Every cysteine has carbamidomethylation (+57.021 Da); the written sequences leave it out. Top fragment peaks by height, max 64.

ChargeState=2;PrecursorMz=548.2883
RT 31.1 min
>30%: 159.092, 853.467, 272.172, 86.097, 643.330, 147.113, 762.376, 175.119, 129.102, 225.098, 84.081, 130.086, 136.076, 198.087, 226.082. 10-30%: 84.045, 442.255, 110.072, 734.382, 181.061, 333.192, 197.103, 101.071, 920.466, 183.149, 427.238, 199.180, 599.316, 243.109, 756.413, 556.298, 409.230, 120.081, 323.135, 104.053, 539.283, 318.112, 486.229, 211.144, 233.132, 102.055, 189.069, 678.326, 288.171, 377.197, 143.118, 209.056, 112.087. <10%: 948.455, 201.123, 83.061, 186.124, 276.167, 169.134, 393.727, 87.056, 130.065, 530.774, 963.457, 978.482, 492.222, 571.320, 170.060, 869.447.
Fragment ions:
ion	m/z
y1	175.119
y2	272.172
y3	409.230
y4	556.298
y5	643.330
y6	756.413
y7	853.467
y7^2	427.238
b2	243.109
b2-H2O	225.098
b2-NH3	226.082
b3-NH3	323.135
a1	101.071
precursor-H2O^2	539.283
int. PL-CO	183.149
int. LS	201.123
int. PL	211.144
imm Q-NH3	84.045
imm L/I	86.097
imm N	87.056
imm H	110.072
imm R-NH3	112.087
imm F	120.081
What it could be: {"QNPLSFHPR": "very high"}
Modifications: none; Molecular formula: C49H74N16O13; Precursor error: -0.1 ppm; Share of listed intensity explained: 47%; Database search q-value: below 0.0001; Order not fixed by the main ion series: Q1-N2

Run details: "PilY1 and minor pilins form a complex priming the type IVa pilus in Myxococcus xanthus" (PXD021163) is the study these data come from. Sample origin: Myxococcus xanthus DK 1622. Experimental condition: strain: DK1622 derivative. The enzyme used for digestion was trypsin. Note that the instrument was Q Exactive.